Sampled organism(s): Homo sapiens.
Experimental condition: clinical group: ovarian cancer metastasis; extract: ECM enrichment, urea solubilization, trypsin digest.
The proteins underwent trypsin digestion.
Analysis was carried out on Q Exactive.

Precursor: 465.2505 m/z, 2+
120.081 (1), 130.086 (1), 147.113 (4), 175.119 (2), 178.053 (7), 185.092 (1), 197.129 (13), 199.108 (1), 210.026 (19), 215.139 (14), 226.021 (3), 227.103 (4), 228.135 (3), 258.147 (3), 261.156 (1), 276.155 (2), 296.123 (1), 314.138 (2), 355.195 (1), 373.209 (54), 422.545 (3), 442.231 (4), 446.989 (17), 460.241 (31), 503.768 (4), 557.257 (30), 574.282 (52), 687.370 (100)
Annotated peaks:
y1 +K: 147.113
y2 +E: 276.155
y3 +P: 373.209
y4 +S: 460.241
y5 +N: 574.282
y6 +L: 687.370
y1-NH3: 130.086
y2-H2O: 258.147
y3-H2O: 355.195
y4-H2O: 442.231
y5-NH3: 557.257
a2: 215.139
internal SP: 185.092
internal PE-CO: 199.108
internal PE: 227.103
internal LN: 228.135
internal SPE-H2O: 296.123
internal SPE: 314.138
Possible identities:
- EILNSPEK: 99%
Molecular formula: C40H68N10O15
Calculated monoisotopic mass: 928.4866 Da
Share of listed intensity explained: 82%
Bond coverage: 6 of 7
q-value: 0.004
Neutral mass: 928.486 Da
Order not shown by the fragments: E1-I2